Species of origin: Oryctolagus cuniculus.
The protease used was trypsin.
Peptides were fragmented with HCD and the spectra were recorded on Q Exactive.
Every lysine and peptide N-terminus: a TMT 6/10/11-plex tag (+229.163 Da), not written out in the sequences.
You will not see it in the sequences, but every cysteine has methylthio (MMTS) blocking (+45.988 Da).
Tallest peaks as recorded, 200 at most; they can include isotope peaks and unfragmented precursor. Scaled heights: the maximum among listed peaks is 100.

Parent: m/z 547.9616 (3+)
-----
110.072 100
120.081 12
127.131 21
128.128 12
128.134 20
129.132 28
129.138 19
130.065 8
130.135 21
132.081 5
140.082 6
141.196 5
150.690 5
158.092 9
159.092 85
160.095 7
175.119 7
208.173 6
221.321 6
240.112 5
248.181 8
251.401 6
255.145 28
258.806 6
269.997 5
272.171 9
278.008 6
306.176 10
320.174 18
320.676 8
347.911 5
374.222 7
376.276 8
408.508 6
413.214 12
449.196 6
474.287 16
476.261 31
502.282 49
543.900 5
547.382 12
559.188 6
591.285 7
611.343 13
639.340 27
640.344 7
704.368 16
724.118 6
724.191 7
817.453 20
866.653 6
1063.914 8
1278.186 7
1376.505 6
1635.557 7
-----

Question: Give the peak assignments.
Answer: y(1) +R = 175.119, y(2) +P = 272.171, y(4) +GF = 476.261, y(5) +D = 591.285, y(6) +L = 704.368, y(7) +L = 817.453, b(2) +SG = 374.222, b(3) +Q = 502.282, b(4) +H = 639.340, b(4) 2+ = 320.174, b(5) 2+ +W = 413.214, y(1)-NH3 = 158.092, y(2)-NH3 = 255.145, a(3) = 474.287, a(4) = 611.343, immonium H = 110.072, immonium F = 120.081, immonium W = 159.092, reporter = 127.131, reporter = 128.128, reporter = 128.134, reporter = 129.132, reporter = 129.138, reporter = 130.135, immonium W isotope = 160.095, b(4) 2+ isotope = 320.676, b(4) isotope = 640.344

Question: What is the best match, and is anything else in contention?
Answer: SGQHWLLDGFPR
Assignment confidence: very strong

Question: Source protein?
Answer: Adenylate kinase 4, mitochondrial (AK4, G1SYD2), residues 81 to 92.

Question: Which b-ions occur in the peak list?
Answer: b2, b3, b4 and b5.

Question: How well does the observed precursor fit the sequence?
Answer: m/z (calc) = 547.9615; error = +0.2 ppm.